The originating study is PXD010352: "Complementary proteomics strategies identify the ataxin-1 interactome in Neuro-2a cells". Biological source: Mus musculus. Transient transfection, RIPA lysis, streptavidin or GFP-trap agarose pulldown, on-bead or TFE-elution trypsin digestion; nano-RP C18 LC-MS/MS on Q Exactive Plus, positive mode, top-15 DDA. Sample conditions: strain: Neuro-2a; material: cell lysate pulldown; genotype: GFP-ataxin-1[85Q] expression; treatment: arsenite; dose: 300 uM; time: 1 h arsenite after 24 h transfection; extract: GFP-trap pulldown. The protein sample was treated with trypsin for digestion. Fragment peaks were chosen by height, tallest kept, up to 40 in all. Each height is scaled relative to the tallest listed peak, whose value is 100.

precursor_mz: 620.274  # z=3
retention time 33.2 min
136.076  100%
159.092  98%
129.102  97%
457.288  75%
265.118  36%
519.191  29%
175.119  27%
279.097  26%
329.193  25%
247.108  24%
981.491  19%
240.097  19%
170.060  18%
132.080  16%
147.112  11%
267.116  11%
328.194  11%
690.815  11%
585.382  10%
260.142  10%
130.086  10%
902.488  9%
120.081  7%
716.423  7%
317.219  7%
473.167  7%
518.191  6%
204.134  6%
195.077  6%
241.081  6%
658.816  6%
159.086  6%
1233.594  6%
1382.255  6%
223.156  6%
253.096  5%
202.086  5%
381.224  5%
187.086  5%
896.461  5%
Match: EYWM(ox)DSEGEMKPGRK
Confidence: 0.99
Modifications: oxidation on M4 | Theoretical neutral mass: 1857.8026 Da | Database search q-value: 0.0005 | Taxon: Mus musculus | Observed mass: 1857.800 Da | Order taken from the database: E1-W3, D5-E7, G8-E9, P12-R14
Peaks accounted for: 129.102 y1-H2O | 130.086 y1-NH3 | 136.076 Y immonium | 147.112 y1 | 159.092 W immonium | 260.142 int. MK | 265.118 a2 | 457.288 y4 | 585.382 y5 | 658.816 y12-CH4SO++ | 690.815 y12++ | 716.423 y6 | 902.488 y8 | 1233.594 y11